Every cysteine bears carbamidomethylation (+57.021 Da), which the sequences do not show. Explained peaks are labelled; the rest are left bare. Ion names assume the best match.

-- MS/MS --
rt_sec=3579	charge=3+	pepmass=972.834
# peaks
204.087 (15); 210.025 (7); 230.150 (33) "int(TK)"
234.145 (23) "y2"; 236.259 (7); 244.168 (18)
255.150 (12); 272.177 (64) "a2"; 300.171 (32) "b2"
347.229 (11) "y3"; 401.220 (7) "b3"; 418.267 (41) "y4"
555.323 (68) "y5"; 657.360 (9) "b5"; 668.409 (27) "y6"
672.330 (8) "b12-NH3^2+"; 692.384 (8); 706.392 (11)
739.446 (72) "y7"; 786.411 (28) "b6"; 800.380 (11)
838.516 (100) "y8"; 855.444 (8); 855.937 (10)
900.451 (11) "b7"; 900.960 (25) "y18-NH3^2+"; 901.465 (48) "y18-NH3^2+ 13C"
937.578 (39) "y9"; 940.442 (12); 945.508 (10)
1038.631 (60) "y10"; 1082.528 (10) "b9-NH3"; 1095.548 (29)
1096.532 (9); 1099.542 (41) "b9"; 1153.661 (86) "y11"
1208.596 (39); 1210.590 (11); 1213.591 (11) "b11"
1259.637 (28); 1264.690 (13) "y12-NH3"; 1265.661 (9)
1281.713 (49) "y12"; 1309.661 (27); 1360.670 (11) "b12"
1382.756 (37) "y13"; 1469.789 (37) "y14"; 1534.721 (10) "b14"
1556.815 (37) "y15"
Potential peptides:
1) WITKQQ(+0.98)NAQGGFSSTQDTVVALHALSK	50%
2) WITKQ(+0.98)QNAQGGFSSTQDTVVALHALSK	35%
3) WITKQQN(+0.98)AQGGFSSTQDTVVALHALSK	5%
The peaks do not settle the modification site.
Protein: Alpha-2-macroglobulin (A2M, P01023)
Protein positions: 1237-1263
Taxon: Homo sapiens
Precursor neutral mass: 2915.480 Da

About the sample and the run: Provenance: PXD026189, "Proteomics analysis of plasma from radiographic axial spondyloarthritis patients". The material is from Homo sapiens. Recorded for this sample: material: depleted plasma; treatment: adalimumab; clinical group: axial spondyloarthritis, non-responder. Protein cleavage by trypsin. Instrument for these spectra: Q Exactive HF.